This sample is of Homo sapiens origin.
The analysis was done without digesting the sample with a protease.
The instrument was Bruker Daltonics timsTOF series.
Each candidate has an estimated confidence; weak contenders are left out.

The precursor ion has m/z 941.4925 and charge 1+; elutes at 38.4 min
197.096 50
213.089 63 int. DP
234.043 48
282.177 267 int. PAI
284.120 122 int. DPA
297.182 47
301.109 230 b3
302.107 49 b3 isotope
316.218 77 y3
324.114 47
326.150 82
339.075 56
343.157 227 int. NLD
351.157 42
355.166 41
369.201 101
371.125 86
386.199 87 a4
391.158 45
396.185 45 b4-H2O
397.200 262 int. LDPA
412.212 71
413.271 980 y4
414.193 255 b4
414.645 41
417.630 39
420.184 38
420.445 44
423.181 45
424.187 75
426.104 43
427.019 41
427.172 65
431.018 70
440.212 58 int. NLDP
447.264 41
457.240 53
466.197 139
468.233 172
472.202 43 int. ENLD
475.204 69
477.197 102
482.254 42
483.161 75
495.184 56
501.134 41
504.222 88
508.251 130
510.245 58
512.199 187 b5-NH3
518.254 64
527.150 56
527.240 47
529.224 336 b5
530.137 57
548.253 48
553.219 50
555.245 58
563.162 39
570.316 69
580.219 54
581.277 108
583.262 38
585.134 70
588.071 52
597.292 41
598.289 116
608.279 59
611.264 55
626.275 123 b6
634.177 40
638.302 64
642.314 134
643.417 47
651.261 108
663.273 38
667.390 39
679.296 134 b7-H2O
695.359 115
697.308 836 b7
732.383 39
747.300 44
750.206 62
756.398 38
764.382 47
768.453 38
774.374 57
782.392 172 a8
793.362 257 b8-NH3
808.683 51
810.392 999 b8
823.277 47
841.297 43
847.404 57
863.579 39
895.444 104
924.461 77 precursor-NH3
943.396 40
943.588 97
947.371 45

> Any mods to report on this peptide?
No, none to report.

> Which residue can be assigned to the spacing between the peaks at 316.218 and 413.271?
The observed gap, 97.053, agrees with the residue mass of proline (P), 97.053.

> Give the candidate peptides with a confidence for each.
GENLDPAIL, 99%

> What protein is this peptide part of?
NAD-dependent protein deacylase sirtuin-5, mitochondrial (SIRT5, Q9NXA8), residues 224 to 232.